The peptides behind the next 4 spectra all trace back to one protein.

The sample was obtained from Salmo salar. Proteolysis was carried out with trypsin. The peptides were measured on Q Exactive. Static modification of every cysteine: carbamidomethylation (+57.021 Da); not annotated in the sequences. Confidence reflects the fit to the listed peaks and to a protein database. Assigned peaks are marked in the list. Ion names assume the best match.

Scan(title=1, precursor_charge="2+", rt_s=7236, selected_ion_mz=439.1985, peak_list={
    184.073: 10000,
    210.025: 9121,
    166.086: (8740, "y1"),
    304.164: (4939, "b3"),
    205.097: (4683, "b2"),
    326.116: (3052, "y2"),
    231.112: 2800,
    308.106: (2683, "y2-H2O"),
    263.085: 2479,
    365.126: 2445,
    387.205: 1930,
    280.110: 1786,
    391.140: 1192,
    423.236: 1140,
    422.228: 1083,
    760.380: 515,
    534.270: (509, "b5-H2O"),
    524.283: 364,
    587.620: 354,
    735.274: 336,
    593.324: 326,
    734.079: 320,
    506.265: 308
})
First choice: FGVFTCF
Certainty: strong

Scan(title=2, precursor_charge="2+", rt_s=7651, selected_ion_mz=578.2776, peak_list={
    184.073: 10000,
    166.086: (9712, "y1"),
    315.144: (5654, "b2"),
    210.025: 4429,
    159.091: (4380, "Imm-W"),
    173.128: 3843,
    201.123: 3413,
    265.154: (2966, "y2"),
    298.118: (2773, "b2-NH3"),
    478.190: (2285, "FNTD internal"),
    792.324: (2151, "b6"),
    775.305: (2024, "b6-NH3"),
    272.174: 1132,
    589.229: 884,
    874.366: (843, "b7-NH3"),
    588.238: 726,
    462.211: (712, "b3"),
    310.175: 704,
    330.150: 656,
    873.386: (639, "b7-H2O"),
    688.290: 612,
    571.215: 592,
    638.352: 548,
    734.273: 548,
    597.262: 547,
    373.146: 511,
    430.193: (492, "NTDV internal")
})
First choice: WQFNTDVVF
Certainty: very strong

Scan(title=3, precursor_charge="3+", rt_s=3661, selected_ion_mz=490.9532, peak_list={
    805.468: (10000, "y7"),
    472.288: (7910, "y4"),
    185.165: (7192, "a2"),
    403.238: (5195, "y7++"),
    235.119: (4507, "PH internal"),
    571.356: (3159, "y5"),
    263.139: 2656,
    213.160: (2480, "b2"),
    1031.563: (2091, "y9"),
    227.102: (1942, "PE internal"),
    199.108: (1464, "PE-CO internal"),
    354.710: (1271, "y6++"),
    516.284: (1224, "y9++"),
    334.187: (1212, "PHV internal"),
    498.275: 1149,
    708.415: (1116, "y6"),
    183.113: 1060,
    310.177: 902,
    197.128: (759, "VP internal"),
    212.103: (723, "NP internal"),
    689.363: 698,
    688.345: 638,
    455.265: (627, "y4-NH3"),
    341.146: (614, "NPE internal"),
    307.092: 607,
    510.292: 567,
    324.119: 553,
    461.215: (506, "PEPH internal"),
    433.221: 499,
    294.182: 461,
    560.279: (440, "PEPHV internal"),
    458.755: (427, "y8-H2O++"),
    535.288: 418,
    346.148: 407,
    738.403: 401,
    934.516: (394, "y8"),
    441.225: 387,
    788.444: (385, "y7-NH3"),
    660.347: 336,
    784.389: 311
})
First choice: VILNPEPHVPLSR
Certainty: very strong

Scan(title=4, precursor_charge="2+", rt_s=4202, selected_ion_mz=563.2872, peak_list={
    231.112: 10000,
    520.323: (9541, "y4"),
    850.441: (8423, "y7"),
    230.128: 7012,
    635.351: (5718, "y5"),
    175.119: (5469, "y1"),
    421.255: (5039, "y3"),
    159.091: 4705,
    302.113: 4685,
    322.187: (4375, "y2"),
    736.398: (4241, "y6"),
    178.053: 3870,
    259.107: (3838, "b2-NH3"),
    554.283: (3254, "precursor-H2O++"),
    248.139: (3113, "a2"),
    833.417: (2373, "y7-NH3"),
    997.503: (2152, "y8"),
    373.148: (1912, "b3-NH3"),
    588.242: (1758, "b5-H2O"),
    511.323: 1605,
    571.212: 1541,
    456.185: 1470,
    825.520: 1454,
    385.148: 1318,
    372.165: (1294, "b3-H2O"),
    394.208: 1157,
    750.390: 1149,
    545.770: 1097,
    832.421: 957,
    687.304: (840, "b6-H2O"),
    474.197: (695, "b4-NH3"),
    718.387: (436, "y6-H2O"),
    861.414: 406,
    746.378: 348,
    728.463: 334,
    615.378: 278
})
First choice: QFNTDVVFR
Certainty: very strong

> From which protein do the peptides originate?
Biotinidase (LOC106570600, A0A1S3M651).

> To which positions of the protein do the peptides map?
VILNPEPHVPLSR (46-58), WQFNTDVVF (172-180), QFNTDVVFR (173-181), FGVFTCF (220-226).

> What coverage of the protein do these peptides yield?
Coverage: 30 of 612 residues, 5%.